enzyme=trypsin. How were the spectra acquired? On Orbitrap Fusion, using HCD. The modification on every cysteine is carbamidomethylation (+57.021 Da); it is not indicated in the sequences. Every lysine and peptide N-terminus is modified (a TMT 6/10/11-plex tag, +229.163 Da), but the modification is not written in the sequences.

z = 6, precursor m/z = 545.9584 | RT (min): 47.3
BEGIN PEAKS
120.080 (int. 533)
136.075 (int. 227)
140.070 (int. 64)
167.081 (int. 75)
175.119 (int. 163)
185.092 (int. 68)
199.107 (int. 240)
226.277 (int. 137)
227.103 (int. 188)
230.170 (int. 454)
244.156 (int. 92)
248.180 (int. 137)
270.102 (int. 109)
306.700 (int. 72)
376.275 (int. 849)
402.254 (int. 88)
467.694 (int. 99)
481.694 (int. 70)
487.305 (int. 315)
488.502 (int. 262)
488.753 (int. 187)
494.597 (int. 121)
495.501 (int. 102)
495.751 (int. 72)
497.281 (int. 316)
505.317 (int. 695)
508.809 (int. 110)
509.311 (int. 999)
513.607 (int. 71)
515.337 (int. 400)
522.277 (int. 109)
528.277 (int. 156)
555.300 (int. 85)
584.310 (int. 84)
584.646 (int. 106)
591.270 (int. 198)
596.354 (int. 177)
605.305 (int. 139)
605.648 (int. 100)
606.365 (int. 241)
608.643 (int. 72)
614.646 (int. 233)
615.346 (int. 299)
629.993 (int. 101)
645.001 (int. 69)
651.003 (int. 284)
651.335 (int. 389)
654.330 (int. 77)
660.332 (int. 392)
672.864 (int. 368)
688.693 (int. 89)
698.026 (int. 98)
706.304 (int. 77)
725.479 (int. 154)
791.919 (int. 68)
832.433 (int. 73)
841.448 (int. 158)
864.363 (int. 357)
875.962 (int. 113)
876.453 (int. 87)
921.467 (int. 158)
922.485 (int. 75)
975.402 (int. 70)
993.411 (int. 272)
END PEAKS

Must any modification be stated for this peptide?
No, none.

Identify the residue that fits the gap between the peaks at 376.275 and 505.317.
Gap 129.042: glutamate (E), residue mass 129.043.

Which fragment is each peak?
376.28,y1 +K
505.32,y2 +E
606.37,y3 +T
509.31,b5++
615.35,b7++ +PD
672.86,b8++ +D
494.60,b9+++ +H
791.92,b10++ +T
528.28,b10+++
841.45,b11++ +V
921.47,b12++ +C
614.65,b12+++
660.33,b13+++ +H
698.03,b14+++ +L
487.31,y2-H2O
244.16,y2-H2O++
120.08,imm. F
230.17,cleaved tag

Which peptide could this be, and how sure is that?
AIMKDPDDHTVCHLLFANQTEK (firm, 99%)

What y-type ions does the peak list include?
y1, y2 and y3.

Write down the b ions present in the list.
b5, b7, b8, b9, b10, b11, b12, b13 and b14.